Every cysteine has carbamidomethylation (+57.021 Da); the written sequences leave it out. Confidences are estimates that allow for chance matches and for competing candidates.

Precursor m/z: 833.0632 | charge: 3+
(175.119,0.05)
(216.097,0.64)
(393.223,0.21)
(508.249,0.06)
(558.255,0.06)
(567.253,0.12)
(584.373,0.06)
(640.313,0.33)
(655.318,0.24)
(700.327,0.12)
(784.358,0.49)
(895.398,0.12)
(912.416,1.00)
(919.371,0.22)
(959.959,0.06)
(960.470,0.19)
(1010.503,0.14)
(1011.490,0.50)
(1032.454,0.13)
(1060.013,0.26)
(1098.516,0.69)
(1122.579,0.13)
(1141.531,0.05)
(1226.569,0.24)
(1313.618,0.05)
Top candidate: SQVDNRPAAASSSGASVQEFDAFR
How sure: secure
Molecular formula: C104H161N33O39 | Protein match: ATPase (PP_0919, Q88PD1) | Residues the ladder does not order: S1-Q2, V3-R6, P7-A10, G14-A15, A22-F23
Identified fragments: 175.119 [y1]; 393.223 [y3]; 508.249 [y4]; 655.318 [y5]; 784.358 [y6]; 912.416 [y7]; 1011.490 [y8]; 1098.516 [y9]; 1226.569 [y11]; 1313.618 [y12]; 1141.531 [y22^2]; 216.097 [b2]; 700.327 [b6]; 1010.503 [b10]; 895.398 [y7-NH3]

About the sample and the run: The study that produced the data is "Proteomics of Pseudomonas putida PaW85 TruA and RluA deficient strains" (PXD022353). Organism of origin: Pseudomonas putida KT2440. Sample conditions: strain: PaW85 (KT2440 isogenic); material: whole cells; genotype: truA deletion; medium: M9 glucose + casamino acids; time: mid-log phase. Protease: trypsin. MS/MS acquired on LTQ Orbitrap XL.